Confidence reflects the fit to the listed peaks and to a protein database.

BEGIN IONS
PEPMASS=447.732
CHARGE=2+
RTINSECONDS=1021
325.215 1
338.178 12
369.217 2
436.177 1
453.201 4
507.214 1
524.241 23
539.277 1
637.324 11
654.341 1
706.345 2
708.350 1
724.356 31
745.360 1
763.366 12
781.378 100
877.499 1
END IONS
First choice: IGSLADYR
How sure: 0.99
Mods: none; Matched intensity: 96%; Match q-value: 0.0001; From protein: Presequence translocated-associated motor subunit PAM17 (PDIGIT_LOCUS14681, A0A9W4UTE1); Residues: 216-223
Peaks accounted for: 338.178 (y2 +YR); 453.201 (y3 +D); 524.241 (y4 +A); 637.324 (y5 +L); 724.356 (y6 +S); 781.378 (y7 +G); 436.177 (y3-NH3); 507.214 (y4-NH3); 706.345 (y6-H2O); 763.366 (y7-H2O); 539.277 (b6-H2O)

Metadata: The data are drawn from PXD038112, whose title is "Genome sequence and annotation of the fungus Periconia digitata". Sample origin: Periconia digitata. Proteomic data were generated to support genome annotation of the fungus Periconia digitata, grown in several liquid media. Mycelium proteins were extracted sequentially with different buffers and analysed by LC-MS/MS. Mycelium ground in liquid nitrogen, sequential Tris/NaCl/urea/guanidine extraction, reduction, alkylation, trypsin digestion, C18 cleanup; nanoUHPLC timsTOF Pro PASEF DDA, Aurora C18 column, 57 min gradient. The sample: strain: Y3 (CNCM I-4278); material: mycelium. The digest was prepared with trypsin. Instrument = timsTOF Pro.